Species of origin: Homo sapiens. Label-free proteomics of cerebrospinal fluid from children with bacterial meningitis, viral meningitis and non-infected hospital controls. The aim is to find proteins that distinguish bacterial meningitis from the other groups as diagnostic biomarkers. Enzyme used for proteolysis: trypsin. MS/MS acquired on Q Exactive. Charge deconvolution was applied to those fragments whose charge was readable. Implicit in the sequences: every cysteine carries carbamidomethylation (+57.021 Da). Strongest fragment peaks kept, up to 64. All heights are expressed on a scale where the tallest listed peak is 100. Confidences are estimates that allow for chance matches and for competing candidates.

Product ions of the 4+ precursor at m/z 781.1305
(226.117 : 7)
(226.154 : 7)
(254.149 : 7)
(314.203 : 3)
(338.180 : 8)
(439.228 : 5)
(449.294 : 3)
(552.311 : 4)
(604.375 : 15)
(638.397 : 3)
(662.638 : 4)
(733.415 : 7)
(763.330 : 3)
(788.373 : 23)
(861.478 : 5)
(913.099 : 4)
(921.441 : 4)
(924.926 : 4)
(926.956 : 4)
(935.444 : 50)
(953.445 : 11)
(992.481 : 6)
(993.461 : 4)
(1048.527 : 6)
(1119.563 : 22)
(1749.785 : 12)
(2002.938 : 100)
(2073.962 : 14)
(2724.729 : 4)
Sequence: KLSENTDFLAPGVSSFTDSNQQESITKR, carrying a sodium ion in place of a proton (+21.982 Da) at an undetermined site 0.40 / another sequence or form 0.60
Fragment annotation: internal-APG = 226.117, internal-PGV = 254.149, y5 = 604.375, y6 = 733.415, b7 = 788.373, y7 = 861.478, y16^2+ = 924.926, b8 = 935.444, y17^2+ = 953.445, y18-NH3^2+ = 993.461, b9 = 1048.527, b10 = 1119.563, y15 = 1749.785, y18 = 2002.938, y19 = 2073.962